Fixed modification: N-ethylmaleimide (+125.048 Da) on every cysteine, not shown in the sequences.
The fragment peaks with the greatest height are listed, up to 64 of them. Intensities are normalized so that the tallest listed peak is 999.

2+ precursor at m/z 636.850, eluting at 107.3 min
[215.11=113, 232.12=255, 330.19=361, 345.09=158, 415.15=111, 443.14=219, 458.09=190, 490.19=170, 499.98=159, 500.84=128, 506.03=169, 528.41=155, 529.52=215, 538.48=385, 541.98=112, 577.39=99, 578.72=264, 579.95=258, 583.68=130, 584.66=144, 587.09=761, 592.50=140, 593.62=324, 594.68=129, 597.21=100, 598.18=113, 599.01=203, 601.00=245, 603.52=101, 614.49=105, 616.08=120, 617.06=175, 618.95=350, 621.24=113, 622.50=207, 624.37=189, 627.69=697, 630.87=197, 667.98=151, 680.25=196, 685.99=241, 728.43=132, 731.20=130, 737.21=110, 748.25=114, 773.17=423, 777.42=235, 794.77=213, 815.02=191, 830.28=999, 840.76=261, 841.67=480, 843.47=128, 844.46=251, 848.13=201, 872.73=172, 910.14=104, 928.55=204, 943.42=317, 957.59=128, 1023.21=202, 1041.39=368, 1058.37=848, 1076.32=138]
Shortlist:
#1 TLDLGWELLGR: very strong
Mods: none
Theoretical neutral mass: 1271.6874 Da
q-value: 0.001
Cleavage: one end was not made by the enzyme
Peaks accounted for: y2 +GR 232.12, y3 +L 345.09, y4 +L 458.09, y5 +E 587.09, y6 +W 773.17, y7 +G 830.28, y8 +L 943.42, y9 +D 1058.37, b2 +TL 215.11, b3 +D 330.19, b4 +L 443.14, b5 +G 499.98, b9 1041.39, a4 415.15, parent-H2O++ 627.69

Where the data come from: Proteolysis: trypsin. The instrument in this experiment was Orbitrap Fusion Lumos; ions were fragmented by CID. The fragment scans are low resolution (about ±0.5 m/z).